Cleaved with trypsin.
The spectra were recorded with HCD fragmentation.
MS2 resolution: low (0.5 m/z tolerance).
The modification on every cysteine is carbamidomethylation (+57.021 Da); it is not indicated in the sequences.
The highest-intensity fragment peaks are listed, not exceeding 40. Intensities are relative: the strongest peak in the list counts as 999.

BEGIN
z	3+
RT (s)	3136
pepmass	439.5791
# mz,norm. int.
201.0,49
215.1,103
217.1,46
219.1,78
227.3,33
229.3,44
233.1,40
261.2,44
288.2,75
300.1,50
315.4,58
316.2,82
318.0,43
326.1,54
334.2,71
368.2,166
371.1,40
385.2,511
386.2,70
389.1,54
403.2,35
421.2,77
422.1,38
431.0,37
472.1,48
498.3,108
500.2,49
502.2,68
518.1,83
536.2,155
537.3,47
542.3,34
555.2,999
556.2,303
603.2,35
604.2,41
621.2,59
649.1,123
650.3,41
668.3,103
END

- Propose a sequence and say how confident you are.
  1. FADSDLIGLPIR (near certain)

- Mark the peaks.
  219.1 -> b2, 288.2 -> y2, 316.2 -> b3-H2O or b6-H2O++, 334.2 -> b3, 368.2 -> y3-NH3, 385.2 -> y3, 386.2 -> y3 iso1, 403.2 -> b4-H2O, 421.2 -> b4, 498.3 -> y4, 518.1 -> b5-H2O, 536.2 -> b5, 555.2 -> y5, 556.2 -> y5 iso1, 649.1 -> b6, 650.3 -> b6 iso1, 668.3 -> y6